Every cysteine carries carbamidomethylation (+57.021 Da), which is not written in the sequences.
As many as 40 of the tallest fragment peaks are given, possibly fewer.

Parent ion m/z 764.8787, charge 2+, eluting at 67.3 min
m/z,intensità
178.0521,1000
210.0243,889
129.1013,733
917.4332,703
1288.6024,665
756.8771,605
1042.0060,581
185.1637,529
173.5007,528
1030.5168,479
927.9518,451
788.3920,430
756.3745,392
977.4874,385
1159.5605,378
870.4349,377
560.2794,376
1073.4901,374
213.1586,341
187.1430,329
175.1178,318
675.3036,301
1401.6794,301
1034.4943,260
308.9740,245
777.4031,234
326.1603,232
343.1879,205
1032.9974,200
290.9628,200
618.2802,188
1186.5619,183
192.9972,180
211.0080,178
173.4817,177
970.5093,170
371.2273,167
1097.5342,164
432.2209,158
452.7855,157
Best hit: WRLPTQEGEQER [very likely]
Precursor error: -0.1 ppm | Share of listed intensity explained: 19% | Bonds covered: 5 of 11 | From protein: Solute carrier family 35 member F6 (Slc35f6, Q8VE96) | Position in protein: 348-359 | Observed mass: 1527.743 Da
Interpreted peaks: 175.1178 -> y1, 432.2209 -> y3, 618.2802 -> y5, 1073.4901 -> y9, 1186.5619 -> y10, 343.1879 -> b2, 1097.5342 -> b9, 326.1603 -> b2-NH3, 756.3745 -> precursor-NH3 2+, 756.8771 -> precursor-NH3 2+ 13C

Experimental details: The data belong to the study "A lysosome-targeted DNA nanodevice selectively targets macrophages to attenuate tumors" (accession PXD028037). Source organism: Mus musculus. The proteins had been digested by trypsin. Acquired on Orbitrap Fusion Lumos with HCD.